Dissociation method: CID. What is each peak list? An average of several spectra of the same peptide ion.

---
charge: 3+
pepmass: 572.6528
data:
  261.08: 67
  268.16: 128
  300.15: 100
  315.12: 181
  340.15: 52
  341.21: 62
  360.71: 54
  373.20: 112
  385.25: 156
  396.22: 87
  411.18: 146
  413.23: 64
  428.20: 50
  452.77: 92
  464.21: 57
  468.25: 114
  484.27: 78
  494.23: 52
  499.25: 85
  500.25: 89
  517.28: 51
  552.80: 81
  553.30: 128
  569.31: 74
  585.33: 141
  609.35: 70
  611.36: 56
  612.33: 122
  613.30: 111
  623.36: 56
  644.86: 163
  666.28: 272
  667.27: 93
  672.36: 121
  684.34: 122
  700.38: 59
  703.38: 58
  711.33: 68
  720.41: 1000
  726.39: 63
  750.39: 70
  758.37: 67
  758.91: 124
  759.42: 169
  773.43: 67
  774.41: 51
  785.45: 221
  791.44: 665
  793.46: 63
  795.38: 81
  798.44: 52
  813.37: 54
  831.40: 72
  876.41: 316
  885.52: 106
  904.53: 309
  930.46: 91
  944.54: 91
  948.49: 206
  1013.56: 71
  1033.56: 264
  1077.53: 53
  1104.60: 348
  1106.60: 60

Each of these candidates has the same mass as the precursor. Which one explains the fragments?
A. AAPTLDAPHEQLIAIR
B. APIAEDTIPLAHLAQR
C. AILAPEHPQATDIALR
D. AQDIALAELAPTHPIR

Choose D, AQDIALAELAPTHPIR.

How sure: 99%
Matched peaks:
ion	m/z
y6	720.41
y7	791.44
y10	1104.60
y8	904.53
y9	1033.56
b3	315.12
y14(2+) 13C	759.42
y12(2+)	644.86
y3	385.25
b4-NH3	411.18
y14(2+)	758.91
b6	612.33
int. DIA	300.15
y8(2+)	452.77
y7(2+)	396.22
b5	499.25
y10(2+)	552.80
b8-NH3	795.38
y14-NH3(2+)	750.39
y11(2+)	609.35
y7-H2O	773.43
int. DIAL	413.23
y6-NH3	703.38
y5	623.36
y6(2+)	360.71
y7-NH3	774.41
y9(2+)	517.28
b4	428.20